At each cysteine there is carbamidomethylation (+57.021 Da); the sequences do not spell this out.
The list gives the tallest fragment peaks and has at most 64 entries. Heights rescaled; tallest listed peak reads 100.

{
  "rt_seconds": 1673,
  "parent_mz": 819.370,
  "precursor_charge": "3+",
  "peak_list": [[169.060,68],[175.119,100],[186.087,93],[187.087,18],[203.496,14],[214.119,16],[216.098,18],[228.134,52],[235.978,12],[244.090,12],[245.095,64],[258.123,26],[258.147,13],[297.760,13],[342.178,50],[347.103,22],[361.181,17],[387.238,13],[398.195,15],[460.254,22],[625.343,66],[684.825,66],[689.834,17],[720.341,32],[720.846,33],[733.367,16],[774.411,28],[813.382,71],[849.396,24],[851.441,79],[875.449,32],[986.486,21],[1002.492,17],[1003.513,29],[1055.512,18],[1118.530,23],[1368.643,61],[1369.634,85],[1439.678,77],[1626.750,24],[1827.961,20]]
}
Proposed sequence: GQCGENLAWASYDQTGKEVADR selected as M+1 0.90
Calculated mass: 2454.0870 Da; Intensity explained: 60%; Protein's organism: Homo sapiens
Assigned peaks: 169.060: b2-NH3, 175.119: y1, 186.087: b2, 228.134: internal NL, 258.123: internal AW, 258.147: internal KE, 347.103: internal CGE, 361.181: y3, 460.254: y4, 684.825: y12²⁺, 720.341: y13²⁺, 720.846: y13²⁺+i, 774.411: y7, 813.382: y14²⁺, 875.449: y8, 986.486: y9-NH3, 1003.513: y9, 1055.512: y19²⁺, 1118.530: y10, 1368.643: y12, 1439.678: y13

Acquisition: The sample is from Homo sapiens. For digestion, trypsin was used. How were the ions fragmented? By HCD.